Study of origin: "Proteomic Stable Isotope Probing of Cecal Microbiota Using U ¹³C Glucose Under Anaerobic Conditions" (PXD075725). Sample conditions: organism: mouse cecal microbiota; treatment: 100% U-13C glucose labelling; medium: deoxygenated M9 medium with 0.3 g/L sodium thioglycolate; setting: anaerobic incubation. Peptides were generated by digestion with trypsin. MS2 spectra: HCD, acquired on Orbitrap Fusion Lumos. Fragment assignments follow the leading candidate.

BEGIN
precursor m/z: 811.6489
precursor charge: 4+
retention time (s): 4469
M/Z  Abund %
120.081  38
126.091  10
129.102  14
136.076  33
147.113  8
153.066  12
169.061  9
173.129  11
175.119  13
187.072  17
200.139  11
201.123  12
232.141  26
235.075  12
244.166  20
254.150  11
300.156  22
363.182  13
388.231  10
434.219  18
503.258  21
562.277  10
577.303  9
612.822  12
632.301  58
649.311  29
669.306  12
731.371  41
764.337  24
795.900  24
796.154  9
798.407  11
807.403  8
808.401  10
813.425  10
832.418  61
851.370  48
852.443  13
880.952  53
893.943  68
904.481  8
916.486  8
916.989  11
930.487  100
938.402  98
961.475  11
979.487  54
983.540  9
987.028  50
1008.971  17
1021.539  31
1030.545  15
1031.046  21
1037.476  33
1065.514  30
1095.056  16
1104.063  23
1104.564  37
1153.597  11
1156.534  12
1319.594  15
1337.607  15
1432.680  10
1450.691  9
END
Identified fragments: b2-NH3 2+ (120.081) | internal LS-CO (173.129) | y1 (175.119) | internal LS (201.123) | y2 (232.141) | internal SM[+15.9949] (235.075) | y3 (363.182) | y4 (434.219) | y5 (562.277) | y6 (649.311) | y7 (764.337) | b14 2+ (795.900) | b7 (798.407) | y8 (851.370) | b15 2+ (852.443) | b16 2+ (880.952) | b17 2+ (930.487) | y9 (938.402) | b18 2+ (987.028) | b19-H2O 2+ (1021.539) | b19 2+ (1030.545) | b19 2+ 13C (1031.046) | y10 (1037.476) | b20-H2O 2+ (1095.056) | b20 2+ (1104.063) | b20 2+ 13C (1104.564) | b21 2+ (1153.597)
Peptide candidates:
1. VRPETQSAENILHDLGVLSM[+15.9949]VSSDSQAMGR (confidence 99%)
PTMs: oxidation on M20 | Formula: C133H223N41O49S2 | Calculated mass: 3242.5660 Da | Mass error: +0.2 ppm | Neutral mass: 3242.566 Da | Residues whose order the peaks leave open: V1-S7, A8-D14
Probably mixed in: EGILDDPRYDYIFTVEDVNR [z=3] - b2 (187.072) | b3 (300.156) | y3 (388.231) | y4 (503.258) | y5 (632.301) | y6 (731.371) | y7 (832.418) | y8 (979.487) | b11 (1337.607) | b12 (1450.691)